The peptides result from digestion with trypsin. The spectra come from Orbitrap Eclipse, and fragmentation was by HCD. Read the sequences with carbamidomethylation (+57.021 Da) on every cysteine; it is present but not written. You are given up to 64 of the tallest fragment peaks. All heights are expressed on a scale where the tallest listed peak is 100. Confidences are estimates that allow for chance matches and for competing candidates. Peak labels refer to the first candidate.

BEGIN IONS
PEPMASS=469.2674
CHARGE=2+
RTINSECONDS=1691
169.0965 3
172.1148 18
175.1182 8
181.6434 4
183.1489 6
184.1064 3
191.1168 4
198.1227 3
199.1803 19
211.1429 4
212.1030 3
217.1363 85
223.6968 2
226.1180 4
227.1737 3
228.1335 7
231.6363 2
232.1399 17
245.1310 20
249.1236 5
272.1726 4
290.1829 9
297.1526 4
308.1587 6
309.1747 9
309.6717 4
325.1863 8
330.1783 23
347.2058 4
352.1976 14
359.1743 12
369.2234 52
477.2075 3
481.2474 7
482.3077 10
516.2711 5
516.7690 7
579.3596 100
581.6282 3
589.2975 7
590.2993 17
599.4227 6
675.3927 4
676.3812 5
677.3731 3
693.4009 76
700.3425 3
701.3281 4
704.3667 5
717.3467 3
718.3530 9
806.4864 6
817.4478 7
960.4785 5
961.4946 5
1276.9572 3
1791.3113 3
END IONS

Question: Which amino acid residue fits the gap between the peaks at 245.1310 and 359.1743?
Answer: The separation is 114.0433, consistent with asparagine (N) at residue mass 114.0429.

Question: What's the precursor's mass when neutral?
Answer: A neutral mass of 936.520 Da follows from (m/z − 1.00728) × 2.

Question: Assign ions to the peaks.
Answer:
175.12 → y1
183.15 → int(PL-CO)
184.11 → int(NP-CO)
211.14 → int(PL)
212.10 → int(NP)
217.14 → a2
228.13 → int(IN)
245.13 → b2
272.17 → y2
290.18 → y5^2+
325.19 → int(INP)
347.21 → y6^2+
352.20 → y3-NH3
359.17 → b3
369.22 → y3
482.31 → y4
579.36 → y5
676.38 → y6-NH3
693.40 → y6
806.49 → y7

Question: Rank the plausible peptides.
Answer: MINPLPPR - 99%

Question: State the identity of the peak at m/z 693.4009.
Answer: Peak m/z 693.4009 -> y6: the last 6 residues (NPLPPR), charge 1+.

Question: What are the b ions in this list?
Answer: b2 and b3.